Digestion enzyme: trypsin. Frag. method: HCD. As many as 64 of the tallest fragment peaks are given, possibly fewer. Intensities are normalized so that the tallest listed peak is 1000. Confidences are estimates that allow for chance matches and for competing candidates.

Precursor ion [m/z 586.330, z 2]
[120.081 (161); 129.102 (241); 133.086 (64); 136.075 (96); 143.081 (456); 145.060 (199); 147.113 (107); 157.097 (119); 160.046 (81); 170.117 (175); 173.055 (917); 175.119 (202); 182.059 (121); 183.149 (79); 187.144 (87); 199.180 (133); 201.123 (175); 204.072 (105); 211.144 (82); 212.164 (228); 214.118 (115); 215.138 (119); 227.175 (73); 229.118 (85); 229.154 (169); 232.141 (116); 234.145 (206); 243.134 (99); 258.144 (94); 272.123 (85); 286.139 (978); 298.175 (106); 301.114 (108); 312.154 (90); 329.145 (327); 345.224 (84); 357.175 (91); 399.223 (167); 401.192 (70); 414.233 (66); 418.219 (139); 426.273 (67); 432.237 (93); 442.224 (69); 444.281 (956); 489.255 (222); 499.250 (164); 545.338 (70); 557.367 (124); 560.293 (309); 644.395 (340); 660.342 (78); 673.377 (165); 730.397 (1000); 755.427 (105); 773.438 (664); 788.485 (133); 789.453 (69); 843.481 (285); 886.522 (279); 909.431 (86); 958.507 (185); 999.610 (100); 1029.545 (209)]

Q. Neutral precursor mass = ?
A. Computed: 1170.645 Da. Method: (m/z − 1.00728) × 2.

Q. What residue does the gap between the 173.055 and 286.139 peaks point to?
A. The match is leucine or isoleucine (L/I): gap 113.084, residue mass 113.084.

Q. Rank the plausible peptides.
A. (carb)-ELLESLPLSK
ID confidence: very high

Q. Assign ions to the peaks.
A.
129.102,y1-H2O
145.060,a1
147.113,y1
173.055,b1
183.149,internal-LP-CO
199.180,internal-LL-CO
201.123,internal-SL
211.144,internal-LP
215.138,internal-LE-CO
227.175,internal-LL
234.145,y2
243.134,internal-LE
258.144,a2
286.139,b2
298.175,internal-SLP
399.223,b3
426.273,y4-H2O
444.281,y4
557.367,y5
644.395,y6
755.427,y7-H2O
773.438,y7
886.522,y8
999.610,y9